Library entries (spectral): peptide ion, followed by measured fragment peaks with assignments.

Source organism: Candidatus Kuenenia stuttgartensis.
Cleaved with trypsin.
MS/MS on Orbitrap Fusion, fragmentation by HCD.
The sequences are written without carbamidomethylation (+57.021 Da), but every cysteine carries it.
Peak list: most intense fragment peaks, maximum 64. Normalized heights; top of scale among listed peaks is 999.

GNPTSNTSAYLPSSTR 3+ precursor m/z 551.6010
> 547.287[999] [y5]
> 136.077[280] [imm(Y)]
> 274.147[186] [y5^2]
> 687.382[144]
> 450.233[112] [y4]
> 660.371[105] [y6]
> 823.436[104] [y7]
> 559.323[103]
> 302.100[99]
> 359.206[97]
> 802.410[68]
> 894.473[67] [y8]
> 172.073[63] [b2]
> 494.256[61]
> 175.120[51] [y1]
> 421.227[50]
> 178.054[49]
> 127.051[46]
> 530.260[42] [y5-NH3]
> 155.046[42] [b2-NH3]
> 641.293[42]
> 628.345[41]
> 129.103[40]
> 659.304[40]
> 800.468[40]
> 529.276[39] [y5-H2O]
> 812.358[36] [b9-H2O]
> 830.369[35] [b9]
> 981.505[35] [y9]
> 790.410[34]
> 795.330[34]
> 147.114[34]
> 283.146[33]
> 822.368[33]
> 363.201[32] [y3]
> 200.141[31]
> 813.340[31] [b9-NH3]
> 715.378[29]
> 120.082[28]
> 171.114[27] [int. PT-CO]
> 915.496[26]
> 199.109[25] [int. PT]
> 498.793[25]
> 430.713[25]
> 483.222[24]
> 804.357[24]
> 805.339[24]
> 415.184[24]
> 976.406[23] [b10-NH3]
> 249.161[23]
> 975.422[23] [b10-H2O]
> 400.185[23] [int. NPTS]
> 1002.527[21]
> 501.233[21] [int. PTSNT]
> 173.057[20]
> 993.434[20] [b10]
> 860.420[20]
> 836.467[19]
> 215.140[19]
> 731.435[19]
> 130.087[19]
> 670.353[19]
> 632.302[19]
> 187.109[18]
Confidence: 99%

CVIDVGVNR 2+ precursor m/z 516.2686
> 232.113[999] [a2]
> 772.436[915] [y7]
> 659.351[505] [y6]
> 544.323[483] [y5]
> 260.108[337] [b2]
> 445.254[249] [y4]
> 849.411[103]
> 215.086[94]
> 133.044[78] [a1]
> 175.120[64] [y1]
> 169.098[60]
> 136.077[58]
> 143.119[57]
> 871.505[57] [y8]
> 141.103[57]
> 488.220[54] [b4]
> 201.125[49] [int. ID-CO]
> 754.453[47]
> 187.091[43]
> 173.130[41]
> 249.161[40]
> 272.137[40] [y2-NH3]
> 373.193[38] [b3]
> 129.103[36]
> 214.102[35]
> 396.045[34]
> 663.346[32]
> 256.167[32] [int. VGV]
> 186.089[29]
> 289.163[28] [y2]
> 507.266[28] [p-H2O^2]
> 229.120[25] [int. ID]
> 120.082[25]
> 377.729[25]
> 860.478[25]
> 187.109[24]
> 178.054[24]
> 558.329[24]
> 525.268[24]
> 169.062[23]
> 161.039[23]
> 642.324[23] [y6-NH3]
> 444.284[23]
> 428.228[21] [y4-NH3]
> 581.810[21]
> 755.410[20] [y7-NH3]
> 228.136[20]
> 962.495[20]
> 160.044[20]
> 388.233[20] [y3]
> 378.034[19]
> 185.130[18]
> 242.097[18] [b2-H2O]
> 425.209[18]
> 782.421[17]
> 527.297[17] [y5-NH3]
> 792.389[16]
> 169.135[16]
> 203.021[16]
> 157.135[16]
> 255.110[15]
> 311.173[14]
> 383.231[14]
> 185.166[14]
Confidence: 99%